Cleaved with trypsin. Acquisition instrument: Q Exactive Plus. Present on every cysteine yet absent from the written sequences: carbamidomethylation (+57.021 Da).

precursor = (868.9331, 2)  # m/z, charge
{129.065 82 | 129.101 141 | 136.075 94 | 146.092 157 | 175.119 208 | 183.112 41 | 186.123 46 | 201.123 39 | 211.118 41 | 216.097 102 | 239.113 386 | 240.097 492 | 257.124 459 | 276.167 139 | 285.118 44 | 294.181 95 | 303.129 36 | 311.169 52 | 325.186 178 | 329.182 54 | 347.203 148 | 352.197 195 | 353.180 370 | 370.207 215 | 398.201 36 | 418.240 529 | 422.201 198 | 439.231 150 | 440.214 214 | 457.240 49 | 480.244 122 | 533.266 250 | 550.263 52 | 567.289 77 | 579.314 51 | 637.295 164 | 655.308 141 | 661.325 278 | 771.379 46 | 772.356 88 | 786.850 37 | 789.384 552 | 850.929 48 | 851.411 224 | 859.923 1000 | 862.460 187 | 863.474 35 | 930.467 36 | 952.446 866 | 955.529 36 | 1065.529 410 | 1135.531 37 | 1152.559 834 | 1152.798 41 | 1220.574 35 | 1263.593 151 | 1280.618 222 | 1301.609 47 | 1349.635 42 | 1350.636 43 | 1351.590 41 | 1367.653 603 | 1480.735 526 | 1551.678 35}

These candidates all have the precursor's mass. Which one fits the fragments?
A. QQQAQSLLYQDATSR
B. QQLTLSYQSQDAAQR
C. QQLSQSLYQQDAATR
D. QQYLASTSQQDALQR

Option C: QQLSQSLYQQDAATR. Ion matches (b and y): 3 for A, 5 for B, 16 for C and 6 for D.

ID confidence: 99%
Identified fragments: 136.075 (imm. Y); 175.119 (y1); 183.112 (internal LS-H2O); 201.123 (internal LS); 216.097 (internal SQ); 239.113 (b2-H2O); 240.097 (b2-NH3); 257.124 (b2); 276.167 (y2); 285.118 (internal SQS-H2O); 303.129 (internal SQS); 311.169 (internal QLS-H2O); 329.182 (internal QLS); 347.203 (y3); 352.197 (b3-H2O); 353.180 (b3-NH3); 370.207 (b3); 418.240 (y4); 439.231 (b4-H2O); 440.214 (b4-NH3); 457.240 (b4); 533.266 (y5); 567.289 (b5-H2O); 655.308 (b6-NH3); 661.325 (y6); 771.379 (y7-H2O); 772.356 (y7-NH3); 789.384 (y7); 859.923 (p-H2O²⁺); 930.467 (b8-H2O); 952.446 (y8); 1065.529 (y9); 1135.531 (y10-NH3); 1152.559 (y10); 1263.593 (y11-NH3); 1280.618 (y11); 1301.609 (b11-H2O); 1349.635 (y12-H2O); 1350.636 (y12-NH3); 1367.653 (y12); 1480.735 (y13)